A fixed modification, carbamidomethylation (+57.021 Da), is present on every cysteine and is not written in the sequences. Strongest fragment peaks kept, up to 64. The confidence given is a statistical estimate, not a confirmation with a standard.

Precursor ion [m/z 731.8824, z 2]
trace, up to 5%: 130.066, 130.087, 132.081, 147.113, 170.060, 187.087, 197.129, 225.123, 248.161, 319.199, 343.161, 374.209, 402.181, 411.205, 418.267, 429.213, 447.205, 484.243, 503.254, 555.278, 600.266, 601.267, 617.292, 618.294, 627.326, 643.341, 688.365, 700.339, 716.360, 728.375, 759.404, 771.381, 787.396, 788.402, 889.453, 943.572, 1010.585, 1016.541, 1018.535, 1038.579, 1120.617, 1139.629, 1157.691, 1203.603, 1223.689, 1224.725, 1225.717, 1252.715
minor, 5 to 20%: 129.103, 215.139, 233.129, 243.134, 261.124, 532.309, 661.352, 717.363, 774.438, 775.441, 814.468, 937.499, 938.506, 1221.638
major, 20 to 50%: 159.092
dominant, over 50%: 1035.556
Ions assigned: {"159.092": "imm W", "215.139": "a2", "661.352": "y6", "774.438": "y7", "532.309": "y5", "243.134": "b2", "937.499": "y8", "129.103": "y1-H2O", "411.205": "b3-H2O", "503.254": "PYIE internal", "319.199": "y3", "1016.541": "y9-H2O", "374.209": "PYI internal", "716.360": "PYIENV internal", "248.161": "y2", "147.113": "y1", "418.267": "y4", "1203.603": "y10-NH3", "617.292": "PYIEN internal", "429.213": "b3", "643.341": "y6-H2O", "225.123": "b2-H2O", "447.205": "WPY internal", "343.161": "ENV internal", "130.087": "y1-NH3"}
Best match: EIWPYIENVATK
Certainty: 0.99
Modifications: none
Formula: C69H103N15O20
Matched intensity: 38%
Backbone bonds with an ion: 10 of 11
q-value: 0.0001
Stretches of unproven order: E1-I2

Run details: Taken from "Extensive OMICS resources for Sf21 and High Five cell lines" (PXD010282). Species in the dataset: Spodoptera frugiperda and Trichoplusia ni. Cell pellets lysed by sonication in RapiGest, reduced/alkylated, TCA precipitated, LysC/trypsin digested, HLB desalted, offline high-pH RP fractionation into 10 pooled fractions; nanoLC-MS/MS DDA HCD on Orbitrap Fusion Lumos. Conditions of this sample: strain: High Five; material: cells; extract: tryptic peptides, high pH reversed-phase prefractionated; method: MaxQuant Andromeda peak list, HCD FTMS. Protein digestion was performed with trypsin. These are deconvoluted peaks, so an ion of higher charge, the precursor included, can appear at its 1+ m/z.